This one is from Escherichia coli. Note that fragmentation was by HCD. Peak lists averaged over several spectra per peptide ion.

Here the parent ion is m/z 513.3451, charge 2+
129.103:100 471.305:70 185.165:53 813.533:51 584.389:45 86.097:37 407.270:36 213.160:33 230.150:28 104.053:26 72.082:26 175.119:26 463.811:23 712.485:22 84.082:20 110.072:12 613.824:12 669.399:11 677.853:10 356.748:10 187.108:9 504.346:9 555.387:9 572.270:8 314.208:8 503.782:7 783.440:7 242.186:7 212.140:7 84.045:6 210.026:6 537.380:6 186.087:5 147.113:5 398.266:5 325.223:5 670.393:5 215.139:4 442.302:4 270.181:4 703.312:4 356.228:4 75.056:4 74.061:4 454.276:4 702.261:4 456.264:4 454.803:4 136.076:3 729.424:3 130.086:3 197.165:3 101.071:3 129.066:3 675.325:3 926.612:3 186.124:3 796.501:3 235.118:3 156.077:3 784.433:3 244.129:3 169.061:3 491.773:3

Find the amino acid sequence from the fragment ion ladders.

The precursor appears at m/z 513.3451 with charge 2+; its neutral mass is 1024.676 Da.

y ladder from the C-terminus, baseline water + proton = 19.018:
y1 175.119: +156.101 = R
y 471.305: +296.186 = unidentified residues
y 584.389: +113.084 = L/I
y 712.485: +128.096 = K
y 813.533: +101.048 = T
y 926.612: +113.079 = L/I
Whole peptide (MH+) minus the last y ion: 99.07 = V

b series | from N-terminus | start H+ (1.007):
b2 213.160: +212.153 = a gap (could be L/I + V, in either order)
b3 314.208: +101.048 = T
b4 442.302: +128.094 = K
b5 555.387: +113.085 = L/I

Combined: VLTKL<296.186>R. These steps give only the mass of each gap. L = Leu or Ile.

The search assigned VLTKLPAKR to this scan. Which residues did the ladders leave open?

Gap 296.186 -> PAK (296.185)
The whole peptide comes to 1024.676 Da, against 1024.676 measured.

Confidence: very strong, 99%
Peak labels: y4 471.31, a2 185.17, y7 813.53, y5 584.39, imm L/I 86.10, y7++ 407.27, b2 213.16, internal-TK 230.15, imm V 72.08, y1 175.12, y8++ 463.81, y6 712.49, imm K-NH3 84.08, y6++ 356.75, precursor-H2O++ 504.35, b5 555.39, b3 314.21, internal-KL 242.19, internal-TK-H2O 212.14, b5-H2O 537.38, y7-H2O++ 398.27, internal-LT 215.14, b4 442.30, imm T 74.06, y4-NH3 454.28, y8-H2O++ 454.80, y8 926.61, y7-NH3 796.50